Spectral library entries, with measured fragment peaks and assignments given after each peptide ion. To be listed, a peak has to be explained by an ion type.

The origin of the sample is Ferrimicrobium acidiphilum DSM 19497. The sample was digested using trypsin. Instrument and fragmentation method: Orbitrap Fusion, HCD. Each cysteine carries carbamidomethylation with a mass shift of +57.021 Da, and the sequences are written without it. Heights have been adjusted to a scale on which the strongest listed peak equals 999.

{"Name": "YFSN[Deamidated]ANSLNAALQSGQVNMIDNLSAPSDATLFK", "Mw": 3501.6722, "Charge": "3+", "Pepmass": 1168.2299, "mz": [294.182, 407.267, 579.351, 584.236, 860.424, 878.463, 898.398, 949.499, 1012.452, 1036.531, 1065.473, 1066.465, 1083.491, 1149.617, 1154.515, 1155.509, 1250.576, 1263.656, 1264.659, 1267.601, 1361.660, 1362.654, 1378.680, 1395.653, 1491.780, 1492.771, 1622.823, 1623.823, 1736.858, 1766.830], "RelativeIntensity": [86, 47, 62, 45, 62, 999, 62, 368, 49, 852, 48, 64, 119, 142, 95, 105, 84, 138, 140, 134, 59, 59, 463, 151, 122, 161, 46, 53, 116, 58], "annotation": ["y2", "y3", "y5", "b5", "y16-NH3 2+", "y8", "b8", "y9", "b9", "y10", "b10-H2O", "b10-NH3", "b10", "y11", "b11", "b11 isotope", "b12-NH3", "y12", "y12 isotope", "b12", "y13-NH3", "y13-NH3 isotope", "y13", "b13", "y14", "y14 isotope", "y15", "y15 isotope", "y16", "b17"]}
Confidence: 0.85
Close rivals: YFSNAN[Deamidated]SLNAALQSGQVNMIDNLSAPSDATLFK 0.05